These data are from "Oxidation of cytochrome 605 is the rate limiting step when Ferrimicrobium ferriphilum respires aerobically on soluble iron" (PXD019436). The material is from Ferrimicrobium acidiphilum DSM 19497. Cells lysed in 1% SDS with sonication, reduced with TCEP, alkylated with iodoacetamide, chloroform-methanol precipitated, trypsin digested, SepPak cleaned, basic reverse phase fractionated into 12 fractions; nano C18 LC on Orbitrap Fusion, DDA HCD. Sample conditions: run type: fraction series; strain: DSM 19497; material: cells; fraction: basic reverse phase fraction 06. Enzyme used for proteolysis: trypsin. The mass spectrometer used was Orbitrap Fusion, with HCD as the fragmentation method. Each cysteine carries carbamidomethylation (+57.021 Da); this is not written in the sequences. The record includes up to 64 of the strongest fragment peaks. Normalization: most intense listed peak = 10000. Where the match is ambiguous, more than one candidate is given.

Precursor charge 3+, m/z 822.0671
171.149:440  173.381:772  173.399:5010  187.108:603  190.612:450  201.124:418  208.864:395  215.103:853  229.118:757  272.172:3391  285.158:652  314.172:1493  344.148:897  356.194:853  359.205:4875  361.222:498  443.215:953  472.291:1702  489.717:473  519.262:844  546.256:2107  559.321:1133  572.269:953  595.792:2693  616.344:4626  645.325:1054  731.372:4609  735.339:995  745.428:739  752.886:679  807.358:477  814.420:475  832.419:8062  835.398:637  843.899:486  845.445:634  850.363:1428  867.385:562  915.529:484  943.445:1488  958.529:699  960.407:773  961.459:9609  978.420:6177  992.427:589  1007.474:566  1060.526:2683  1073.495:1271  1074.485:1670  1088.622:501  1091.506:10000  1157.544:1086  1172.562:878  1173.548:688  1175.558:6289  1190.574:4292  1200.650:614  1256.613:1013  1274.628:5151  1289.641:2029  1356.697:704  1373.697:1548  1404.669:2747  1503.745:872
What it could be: {"VGQATDYDQIVVDVETDGSLSPR": 0.99}
PTMs: none
Formula: C104H166N28O41
Monoisotopic mass: 2463.1765 Da
Error: +1.2 ppm
Share of listed intensity explained: 81%
Bonds covered: 18 of 22
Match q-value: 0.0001
Protein: DNA-directed RNA polymerase subunit alpha (rpoA, A0A0D8FWV2)
Organism: Ferrimicrobium acidiphilum
Observed mass: 2463.179 Da
Order not shown by the fragments: V1-Q3, T5-D6, P22-R23
What each peak is:
b10	1091.51
y9	961.46
y8	832.42
y11	1175.56
b9	978.42
y12	1274.63
y3	359.21
y6	616.34
y7	731.37
b11	1190.57
y2	272.17
b13	1404.67
y10	1060.53
b12	1289.64
y4	472.29
b10-NH3	1074.49
y13	1373.70
int. VVD	314.17
y9-H2O	943.45
b8	850.36
b10-H2O	1073.50
y5	559.32
y11-H2O	1157.54
y12-H2O	1256.61
b7	735.34
int. VDVE	443.22
b6	572.27
int. DVE	344.15
b11-H2O	1172.56
b14	1503.75
int. VD	215.10
b4	356.19
b9-H2O	960.41
int. VE	229.12
b11-NH3	1173.55
b3	285.16
int. VD-CO	187.11
int. SL	201.12